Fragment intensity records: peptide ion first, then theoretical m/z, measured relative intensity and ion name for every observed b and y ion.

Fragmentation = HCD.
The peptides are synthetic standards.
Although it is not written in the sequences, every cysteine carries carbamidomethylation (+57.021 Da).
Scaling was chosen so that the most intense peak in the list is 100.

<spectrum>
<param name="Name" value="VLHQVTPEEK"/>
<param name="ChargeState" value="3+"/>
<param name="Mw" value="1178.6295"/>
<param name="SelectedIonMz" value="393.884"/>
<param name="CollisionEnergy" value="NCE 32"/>
<MZ>147.113 213.160 239.642 251.629 276.155 302.153 339.700 350.219 405.198 478.277 484.246 502.251 540.788 577.346 603.298 702.367 830.425</MZ>
<intensity>17 5 4 19 44 1 4 24 12 39 23 100 6 22 11 7 8</intensity>
<ann>"y1" "b2" "b4(2+)" "y4(2+)" "y2" "y5(2+)" "b6(2+)" "b3" "y3" "b4" "y8(2+)" "y4" "y9(2+)" "b5" "y5" "y6" "y7"</ann>
</spectrum>

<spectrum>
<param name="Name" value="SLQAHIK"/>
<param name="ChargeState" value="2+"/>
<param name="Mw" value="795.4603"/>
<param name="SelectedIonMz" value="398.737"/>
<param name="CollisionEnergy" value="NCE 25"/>
<MZ>147.113 201.123 260.197 298.679 329.182 355.221 397.256 468.293 537.278 596.352 650.362 709.436</MZ>
<intensity>14 57 10 9 4 16 12 37 6 100 5 3</intensity>
<ann>"y1" "b2" "y2" "y5(2+)" "b3" "y6(2+)" "y3" "y4" "b5" "y5" "b6" "y6"</ann>
</spectrum>

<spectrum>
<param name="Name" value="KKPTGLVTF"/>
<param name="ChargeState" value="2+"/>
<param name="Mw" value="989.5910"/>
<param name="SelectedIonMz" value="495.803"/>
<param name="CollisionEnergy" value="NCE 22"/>
<MZ>166.086 257.197 267.134 362.739 366.202 413.263 455.298 625.403 724.472 734.408 825.519 862.503</MZ>
<intensity>38 14 96 16 7 77 4 18 100 24 30 8</intensity>
<ann>"y1" "b2" "y2" "b7(2+)" "y3" "b8(2+)" "b4" "b6" "b7" "y7" "b8" "y8"</ann>
</spectrum>

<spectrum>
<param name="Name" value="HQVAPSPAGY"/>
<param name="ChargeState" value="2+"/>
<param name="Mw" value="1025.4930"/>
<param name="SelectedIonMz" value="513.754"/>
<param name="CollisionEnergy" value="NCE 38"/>
<MZ>182.081 239.103 266.125 267.145 310.140 310.661 359.188 365.193 407.193 436.230 494.225 533.283 591.277 620.315 717.368 788.405 845.426</MZ>
<intensity>87 52 77 2 7 2 2 55 31 100 2 4 2 70 2 6 5</intensity>
<ann>"y1" "y2" "b2" "b5(2+)" "y3" "b6(2+)" "b7(2+)" "b3" "y4" "b4" "y5" "b5" "y6" "b6" "b7" "b8" "b9"</ann>
</spectrum>

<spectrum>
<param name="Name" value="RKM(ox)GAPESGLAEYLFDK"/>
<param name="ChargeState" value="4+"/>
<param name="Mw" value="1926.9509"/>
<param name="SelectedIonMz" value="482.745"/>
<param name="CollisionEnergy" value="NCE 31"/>
<MZ>147.113 261.650 262.140 280.652 329.179 343.181 393.700 409.208 437.216 443.221 465.727 489.260 499.763 557.787 560.297 622.309 685.356 703.840 760.382 786.393 814.398 873.425 885.435 886.432 930.446 1043.530</MZ>
<intensity>34 5 49 3 5 8 8 97 5 4 100 2 4 39 12 35 56 4 1 4 28 1 16 7 10 2</intensity>
<ann>"y1" "y4(2+)" "y2" "b5(2+)" "b6(2+)" "y5(2+)" "b7(2+)" "y3" "b8(2+)" "y7(2+)" "b9(2+)" "b4" "y8(2+)" "b11(2+)" "b5" "b12(2+)" "y5" "b13(2+)" "b14(2+)" "b7" "y6" "b8" "y7" "y16(2+)" "b9" "b10"</ann>
</spectrum>

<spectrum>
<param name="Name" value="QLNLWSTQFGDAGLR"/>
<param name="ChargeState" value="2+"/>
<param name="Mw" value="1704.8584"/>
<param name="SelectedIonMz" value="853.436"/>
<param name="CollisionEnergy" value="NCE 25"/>
<MZ>175.119 242.150 288.203 345.224 356.193 416.262 469.277 531.289 588.310 619.302 655.356 675.844 732.865 735.378 742.388 789.407 843.436 863.437 964.485 971.495 1051.517 1118.563 1237.596 1350.680 1464.723</MZ>
<intensity>8 31 2 9 30 21 31 5 26 5 18 2 2 35 5 2 2 21 31 3 100 2 62 13 20</intensity>
<ann>"y1" "b2" "y2" "y3" "b3" "y4" "b4" "y5" "y6" "y11(2+)" "b5" "y12(2+)" "y13(2+)" "y7" "b6" "y14(2+)" "b7" "y8" "y9" "b8" "y10" "b9" "y11" "y12" "y13"</ann>
</spectrum>

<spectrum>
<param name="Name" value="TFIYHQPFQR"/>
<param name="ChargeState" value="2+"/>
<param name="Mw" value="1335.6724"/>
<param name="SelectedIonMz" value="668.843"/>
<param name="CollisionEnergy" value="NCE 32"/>
<MZ>175.119 249.123 362.207 406.712 488.243 544.785 547.299 618.320 662.330 675.357 790.388 812.416 887.441 975.480 1088.564</MZ>
<intensity>22 100 35 31 29 15 100 11 8 61 15 97 6 89 42</intensity>
<ann>"y1" "b2" "b3" "y6(2+)" "y7(2+)" "y8(2+)" "y4" "y9(2+)" "b5" "y5" "b6" "y6" "b7" "y7" "y8"</ann>
</spectrum>

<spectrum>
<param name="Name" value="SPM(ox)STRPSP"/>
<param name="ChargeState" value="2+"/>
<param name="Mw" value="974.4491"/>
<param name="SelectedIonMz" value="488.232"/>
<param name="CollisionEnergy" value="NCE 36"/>
<MZ>116.071 185.092 300.155 444.716 456.257 557.304 644.336 676.308 791.372</MZ>
<intensity>26 22 15 83 9 13 100 10 44</intensity>
<ann>"y1" "b2" "y3" "y8(2+)" "y4" "y5" "y6" "b6" "y7"</ann>
</spectrum>

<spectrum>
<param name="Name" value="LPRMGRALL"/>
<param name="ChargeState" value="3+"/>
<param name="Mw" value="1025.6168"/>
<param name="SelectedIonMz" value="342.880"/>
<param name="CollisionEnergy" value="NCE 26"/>
<MZ>132.102 211.144 356.208 391.726 408.747 448.268 457.274 660.386</MZ>
<intensity>6 41 1 4 2 4 100 2</intensity>
<ann>"y1" "b2" "b6(2+)" "b7(2+)" "y7(2+)" "b8(2+)" "y8(2+)" "y6"</ann>
</spectrum>

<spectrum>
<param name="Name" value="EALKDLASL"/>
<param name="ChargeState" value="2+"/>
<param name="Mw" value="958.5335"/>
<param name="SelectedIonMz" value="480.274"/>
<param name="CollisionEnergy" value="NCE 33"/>
<MZ>132.102 201.087 219.134 290.171 314.171 557.293 646.377 670.377 741.414 759.461 828.446 830.498</MZ>
<intensity>85 13 100 3 2 7 8 7 10 7 4 1</intensity>
<ann>"y1" "b2" "y2" "y3" "b3" "b5" "y6" "b6" "b7" "y7" "b8" "y8"</ann>
</spectrum>

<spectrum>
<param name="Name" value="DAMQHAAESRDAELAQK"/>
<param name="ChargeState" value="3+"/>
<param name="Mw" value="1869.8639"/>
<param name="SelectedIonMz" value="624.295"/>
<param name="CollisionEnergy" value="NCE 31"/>
<MZ>147.113 187.071 275.171 318.112 346.208 446.170 459.293 509.270 549.243 573.791 583.229 606.757 609.310 642.275 644.828 654.266 659.372 706.797 713.358 725.304 763.339 774.399 777.387 798.857 842.907 854.346 862.886 1217.612 1288.649</MZ>
<intensity>25 17 8 13 7 5 8 41 3 7 14 4 24 3 61 11 3 49 100 5 39 3 35 43 23 13 17 3 3</intensity>
<ann>"y1" "b2" "y2" "b3" "y3" "b4" "y4" "y9(2+)" "b10(2+)" "y10(2+)" "b5" "b11(2+)" "y11(2+)" "b12(2+)" "y12(2+)" "b6" "y6" "b13(2+)" "y13(2+)" "b7" "b14(2+)" "y7" "y14(2+)" "b15(2+)" "y15(2+)" "b8" "b16(2+)" "y11" "y12"</ann>
</spectrum>

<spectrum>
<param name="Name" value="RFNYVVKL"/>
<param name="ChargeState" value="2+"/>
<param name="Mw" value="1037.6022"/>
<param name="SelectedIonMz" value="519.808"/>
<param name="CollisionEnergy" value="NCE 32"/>
<MZ>132.102 260.197 340.679 359.265 418.220 581.283 680.352 779.420 907.515</MZ>
<intensity>3 39 2 4 10 41 72 100 6</intensity>
<ann>"y1" "y2" "b5(2+)" "y3" "b3" "b4" "b5" "b6" "b7"</ann>
</spectrum>

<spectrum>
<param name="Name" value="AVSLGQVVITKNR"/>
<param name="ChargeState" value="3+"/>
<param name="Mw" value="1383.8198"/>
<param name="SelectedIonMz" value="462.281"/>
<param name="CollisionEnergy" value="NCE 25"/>
<MZ>171.113 258.145 365.732 415.266 417.257 479.296 507.806 518.305 564.348 607.864 631.389 657.399 730.457 829.525 1014.605</MZ>
<intensity>12 4 1 2 1 2 27 5 11 100 7 2 10 5 2</intensity>
<ann>"b2" "b3" "y6(2+)" "y7(2+)" "y3" "y8(2+)" "y9(2+)" "y4" "y10(2+)" "y11(2+)" "y5" "y12(2+)" "y6" "y7" "y9"</ann>
</spectrum>